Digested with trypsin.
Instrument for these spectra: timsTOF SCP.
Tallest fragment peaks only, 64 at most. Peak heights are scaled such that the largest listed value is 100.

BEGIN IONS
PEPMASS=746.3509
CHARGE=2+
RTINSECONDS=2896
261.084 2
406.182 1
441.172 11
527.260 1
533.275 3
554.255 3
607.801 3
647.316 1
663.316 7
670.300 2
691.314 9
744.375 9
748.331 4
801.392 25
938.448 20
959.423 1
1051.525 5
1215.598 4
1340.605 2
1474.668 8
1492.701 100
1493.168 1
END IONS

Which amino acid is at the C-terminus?
R, arginine.

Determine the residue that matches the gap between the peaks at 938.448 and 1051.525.
gap=113.077; residue=leucine or isoleucine (L/I); residue mass=113.084

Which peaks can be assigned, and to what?
261.084  b2-NH3
441.172  b3
533.275  y4
554.255  b4
607.801  y10++
647.316  y5
663.316  a5
691.314  b5
744.375  y6
748.331  b6
801.392  y7
938.448  y8
959.423  b8
1051.525  y9

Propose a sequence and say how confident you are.
YNYLHGPNPFNR
Estimated probability: 0.99

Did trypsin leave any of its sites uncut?
Zero.

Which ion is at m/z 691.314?
m/z 691.314, ion b5, the first 5 residues (YNYLH), charge 1+.

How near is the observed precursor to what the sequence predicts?
The theoretical value, m/z 746.3600, yields a relative error of -12.2 ppm.